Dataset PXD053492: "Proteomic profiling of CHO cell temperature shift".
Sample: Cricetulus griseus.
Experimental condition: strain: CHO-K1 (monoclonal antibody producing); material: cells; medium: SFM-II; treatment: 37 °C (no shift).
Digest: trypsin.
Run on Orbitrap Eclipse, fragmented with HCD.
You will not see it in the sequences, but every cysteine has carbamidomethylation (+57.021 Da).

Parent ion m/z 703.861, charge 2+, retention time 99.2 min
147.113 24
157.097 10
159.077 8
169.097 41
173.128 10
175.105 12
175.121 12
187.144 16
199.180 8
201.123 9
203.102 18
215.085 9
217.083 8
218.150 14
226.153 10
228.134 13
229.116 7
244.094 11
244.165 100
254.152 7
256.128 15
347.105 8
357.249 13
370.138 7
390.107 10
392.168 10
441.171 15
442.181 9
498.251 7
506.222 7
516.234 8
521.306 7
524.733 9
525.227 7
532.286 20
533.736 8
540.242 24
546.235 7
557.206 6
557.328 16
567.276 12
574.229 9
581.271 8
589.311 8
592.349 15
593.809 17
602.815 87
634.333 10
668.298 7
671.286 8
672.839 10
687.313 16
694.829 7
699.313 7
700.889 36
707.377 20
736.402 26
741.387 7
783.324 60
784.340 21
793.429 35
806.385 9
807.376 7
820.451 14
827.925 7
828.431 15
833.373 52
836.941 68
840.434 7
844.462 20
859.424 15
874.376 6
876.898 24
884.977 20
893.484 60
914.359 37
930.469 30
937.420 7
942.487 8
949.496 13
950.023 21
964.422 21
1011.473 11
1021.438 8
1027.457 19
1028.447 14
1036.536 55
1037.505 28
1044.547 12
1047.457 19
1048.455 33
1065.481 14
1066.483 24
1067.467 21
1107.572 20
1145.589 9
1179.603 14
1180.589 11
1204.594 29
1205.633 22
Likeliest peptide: TTPASELDAW[Trp->Kynurenin]LAK (90%)
Mods: oxidation to kynurenine on W10 | Theoretical neutral mass: 1405.7089 Da | Backbone bonds with an ion: 10 of 12 | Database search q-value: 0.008
Annotated peaks: 147.113 y1, 175.105 a2, 201.123 y2-17, 203.102 b2, 218.150 y2, 521.306 y4, 592.349 y5, 593.809 y11-18^2, 602.815 y11^2, 707.377 y6, 820.451 y7, 949.496 y8, 1036.536 y9, 1107.572 y10